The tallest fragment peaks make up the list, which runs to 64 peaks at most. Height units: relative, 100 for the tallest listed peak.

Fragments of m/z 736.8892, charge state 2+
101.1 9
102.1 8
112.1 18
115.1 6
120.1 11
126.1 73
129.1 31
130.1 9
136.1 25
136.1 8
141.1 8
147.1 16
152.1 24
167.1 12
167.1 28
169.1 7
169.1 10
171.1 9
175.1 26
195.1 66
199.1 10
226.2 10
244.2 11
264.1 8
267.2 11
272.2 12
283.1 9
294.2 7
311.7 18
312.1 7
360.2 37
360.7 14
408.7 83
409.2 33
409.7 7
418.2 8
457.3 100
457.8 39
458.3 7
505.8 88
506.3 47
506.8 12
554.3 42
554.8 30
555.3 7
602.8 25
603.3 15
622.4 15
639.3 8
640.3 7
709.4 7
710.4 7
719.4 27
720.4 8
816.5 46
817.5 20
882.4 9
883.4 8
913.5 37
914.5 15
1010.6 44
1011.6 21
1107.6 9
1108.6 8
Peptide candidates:
1. VAPPPPPPPPALS(+79.97)R [very high, 99%]
PTMs: phosphorylation on S13
Chemical formula: C66H106N17O19P
Error: +3.4 ppm
Measured neutral mass: 1471.764 Da
Stretches of unproven order: V1-A2, P8-S13
Peak identities: 171.1 -> b2 | 175.1 -> y1 | 244.2 -> y2-H3PO4 | 360.2 -> y7-H3PO4²⁺ | 409.2 -> y7²⁺ | 457.8 -> y8²⁺ | 506.3 -> y9²⁺ | 622.4 -> y6-H3PO4 | 639.3 -> b7-NH3 | 719.4 -> y7-H3PO4 | 816.5 -> y8-H3PO4 | 913.5 -> y9-H3PO4 | 1010.6 -> y10-H3PO4 | 1107.6 -> y11-H3PO4

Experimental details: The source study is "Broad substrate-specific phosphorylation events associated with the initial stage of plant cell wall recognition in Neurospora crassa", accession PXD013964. Material from Neurospora crassa was analysed. Experimental condition: strain: FGSC 2489; genotype: wild type; medium: Vogel's salts, pre-grown on 2% sucrose; treatment: cellobiose; dose: 0.5%; time: 2 minute; extract: IMAC phosphopeptide enrichment. Instrument used: Q Exactive. Fragment m/z values are accurate only to about 0.5.